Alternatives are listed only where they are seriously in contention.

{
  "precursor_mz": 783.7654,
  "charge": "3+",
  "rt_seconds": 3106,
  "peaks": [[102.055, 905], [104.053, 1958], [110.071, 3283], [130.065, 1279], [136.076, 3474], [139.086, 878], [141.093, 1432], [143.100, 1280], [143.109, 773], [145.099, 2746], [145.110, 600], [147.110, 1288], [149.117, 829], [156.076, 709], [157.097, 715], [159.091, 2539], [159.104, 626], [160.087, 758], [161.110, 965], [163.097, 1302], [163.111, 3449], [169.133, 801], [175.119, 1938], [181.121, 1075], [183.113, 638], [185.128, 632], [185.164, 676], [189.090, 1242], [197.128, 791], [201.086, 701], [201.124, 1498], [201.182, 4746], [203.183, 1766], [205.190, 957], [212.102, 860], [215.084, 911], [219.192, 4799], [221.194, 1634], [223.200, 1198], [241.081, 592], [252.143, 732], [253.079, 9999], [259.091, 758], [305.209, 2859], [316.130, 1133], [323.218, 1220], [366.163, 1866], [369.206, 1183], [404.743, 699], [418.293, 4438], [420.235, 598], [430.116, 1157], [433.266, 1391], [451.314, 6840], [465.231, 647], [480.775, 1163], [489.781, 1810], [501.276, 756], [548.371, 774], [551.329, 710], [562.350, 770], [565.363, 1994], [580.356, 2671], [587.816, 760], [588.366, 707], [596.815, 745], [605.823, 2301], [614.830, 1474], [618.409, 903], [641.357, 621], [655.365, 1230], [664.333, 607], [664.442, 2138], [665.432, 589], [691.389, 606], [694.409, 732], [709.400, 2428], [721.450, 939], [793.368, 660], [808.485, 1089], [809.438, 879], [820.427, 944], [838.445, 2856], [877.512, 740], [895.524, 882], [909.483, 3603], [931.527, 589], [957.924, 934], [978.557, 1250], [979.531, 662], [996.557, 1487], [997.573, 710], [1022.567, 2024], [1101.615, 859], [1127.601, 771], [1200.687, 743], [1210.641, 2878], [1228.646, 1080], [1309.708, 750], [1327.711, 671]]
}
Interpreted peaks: 451.314 (y1 +K(+304.21)), 580.356 (y2 +E), 709.400 (y3 +E), 838.445 (y4 +E), 909.483 (y5 +A), 1022.567 (y6 +I), 418.293 (b1 +(+304.21)-I), 565.363 (b2 +F), 664.442 (b3 +V), 721.450 (b4 +G), 808.485 (b5 +S), 895.524 (b6 +S), 996.557 (b7 +T), 1127.601 (b8 +M), 1228.646 (b9 +T), 1327.711 (b10 +V), 562.350 (y2-H2O), 691.389 (y3-H2O), 820.427 (y4-H2O), 877.512 (b6-H2O), 978.557 (b7-H2O), 1210.641 (b9-H2O), 1309.708 (b10-H2O), 102.055 (Imm-E), 104.053 (Imm-M), 305.209 (cleaved tag)
Leading candidate: (+304.21)-IFVGSSTMTVIAEEEK(+304.21)
Conf.: very high
Mods: an iTRAQ 8-plex tag on the N-terminus and an iTRAQ 8-plex tag on K16
Chemical formula: C90[13C]14H173N23[15N]2O33S
Precursor mass error: -0.6 ppm
Explained intensity: 33%
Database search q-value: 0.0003
Stretches of unproven order: none

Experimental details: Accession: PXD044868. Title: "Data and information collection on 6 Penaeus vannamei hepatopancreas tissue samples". The biological source of the sample is Penaeus vannamei. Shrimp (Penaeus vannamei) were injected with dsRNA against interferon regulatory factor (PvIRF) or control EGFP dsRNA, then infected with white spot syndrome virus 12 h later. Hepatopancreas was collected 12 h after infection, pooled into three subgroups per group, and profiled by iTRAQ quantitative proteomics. Experimental condition: material: hepatopancreas; treatment: white spot syndrome virus infection; time: 12 h post infection. Digestion enzyme: trypsin. Instrument | Q Exactive HF.